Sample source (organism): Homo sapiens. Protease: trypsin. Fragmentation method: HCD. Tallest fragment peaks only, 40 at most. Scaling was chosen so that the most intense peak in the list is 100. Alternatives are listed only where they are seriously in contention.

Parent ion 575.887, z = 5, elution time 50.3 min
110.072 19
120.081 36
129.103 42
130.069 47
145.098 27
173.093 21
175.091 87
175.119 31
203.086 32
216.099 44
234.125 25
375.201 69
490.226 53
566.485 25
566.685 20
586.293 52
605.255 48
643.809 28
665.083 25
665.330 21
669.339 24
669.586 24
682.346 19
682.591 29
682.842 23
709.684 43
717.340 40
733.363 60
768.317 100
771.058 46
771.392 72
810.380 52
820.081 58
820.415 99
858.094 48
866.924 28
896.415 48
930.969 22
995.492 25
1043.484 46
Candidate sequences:
1) MATNFLAHEKIWFDKFKYDDAER (confidence 0.99)
Monoisotopic mass: 2874.3799 Da
Bond coverage: 20 of 22
Protein: Elongation factor 1-delta (EEF1D, P29692)
Species: Homo sapiens
Observed mass: 2874.399 Da
Residues whose order the peaks leave open: M1-A2, T3-N4
Ions assigned: 110.072 is Imm-H, 120.081 is Imm-F, 145.098 is int(AT-CO), 173.093 is int(AT), 175.091 is a(2), 175.119 is y(1), 203.086 is b(2), 216.099 is int(TN), 375.201 is y(3), 490.226 is y(4), 586.293 is y(9)++, 605.255 is y(5), 643.809 is y(10)++, 709.684 is y(16)+++, 717.340 is y(11)++, 733.363 is y(17)+++, 768.317 is y(6), 771.058 is y(18)+++, 771.392 is y(18)+++ M+1, 810.380 is y(12)++, 820.081 is y(19)+++, 820.415 is y(19)+++ M+1, 858.094 is b(21)+++, 866.924 is y(13)++, 896.415 is y(7), 930.969 is y(14)++, 995.492 is y(15)++, 1043.484 is y(8)